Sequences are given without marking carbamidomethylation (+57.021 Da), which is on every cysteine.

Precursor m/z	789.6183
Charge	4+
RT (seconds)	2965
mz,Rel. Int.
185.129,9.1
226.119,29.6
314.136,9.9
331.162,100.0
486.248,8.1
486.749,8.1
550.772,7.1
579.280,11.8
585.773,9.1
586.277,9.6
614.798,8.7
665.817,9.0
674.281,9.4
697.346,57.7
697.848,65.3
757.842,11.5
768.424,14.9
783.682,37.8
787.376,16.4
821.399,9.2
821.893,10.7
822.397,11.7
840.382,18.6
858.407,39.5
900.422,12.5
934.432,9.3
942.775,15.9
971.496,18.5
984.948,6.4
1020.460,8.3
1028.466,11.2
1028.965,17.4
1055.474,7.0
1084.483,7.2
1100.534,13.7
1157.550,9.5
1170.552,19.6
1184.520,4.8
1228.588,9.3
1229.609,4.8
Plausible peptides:
1. LAGDMGELALEGAEGQVEGSAPDKEAGNQPQS, 90%
Error: +2.5 ppm | Matched intensity: 54% | Bond coverage: 11 of 31 | Protein match: cAMP-dependent protein kinase inhibitor gamma (PKIG, Q9Y2B9) | Species: Homo sapiens | Order not fixed by the main ion series: L1-A2, G3-E7, E14-V17, E18-A21, P22-Q29, P30-S32
Marked peaks: [(185.129, "b2"), (226.119, "int(QP)"), (314.136, "y3-NH3"), (331.162, "y3"), (585.773, "y11++"), (586.277, "y11++ isotope"), (674.281, "b7"), (757.842, "y15++"), (787.376, "b8"), (840.382, "b9-H2O"), (858.407, "b9"), (971.496, "b10"), (1028.466, "y21++"), (1028.965, "y21++ isotope"), (1055.474, "y10-H2O"), (1084.483, "y22-NH3++"), (1100.534, "b11"), (1157.550, "b12"), (1170.552, "y11"), (1228.588, "b13")]

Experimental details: In terms of species, the sample is from Homo sapiens. Fragmentation | HCD.